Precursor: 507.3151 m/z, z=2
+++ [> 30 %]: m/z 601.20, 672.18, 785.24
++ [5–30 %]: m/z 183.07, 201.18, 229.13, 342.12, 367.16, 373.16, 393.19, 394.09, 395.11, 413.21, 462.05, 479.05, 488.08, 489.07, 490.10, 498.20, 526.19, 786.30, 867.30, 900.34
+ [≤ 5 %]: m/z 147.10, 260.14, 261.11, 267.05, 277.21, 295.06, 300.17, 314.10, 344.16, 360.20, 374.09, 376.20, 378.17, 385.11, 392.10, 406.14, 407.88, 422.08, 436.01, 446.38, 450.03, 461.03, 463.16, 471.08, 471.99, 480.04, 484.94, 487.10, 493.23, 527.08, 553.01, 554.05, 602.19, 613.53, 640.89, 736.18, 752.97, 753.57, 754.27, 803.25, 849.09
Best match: LDLALDLIK 99%
Mass error: -1.2 ppm
Share of listed intensity explained: 72%
Cleavages seen: 8 of 8
Precursor neutral mass: 1012.616 Da
Order taken from the database: none
Ion assignments:
- 785.24: y7+
- 672.18: y6+
- 601.20: y5+
- 229.13: b2+
- 498.20: precursor-H2O++
- 342.12: b3+
- 488.08: y4+
- 413.21: b4+
- 395.11: b4-H2O+
- 393.19: y7++
- 867.30: b8+
- 900.34: y8+
- 526.19: b5+
- 786.30: y7+ M+1
- 373.16: y3+
- 754.27: b7+
- 385.11: a4+
- 527.08: b5+ M+1
- 602.19: y5+ M+1
- 260.14: y2+
- 471.08: y4-NH3+
- 314.10: a3+

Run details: Proteolytic enzyme: trypsin. MS/MS on Orbitrap Fusion Lumos, fragmentation by CID. Low-resolution MS/MS; allow 0.5 m/z on fragment masses.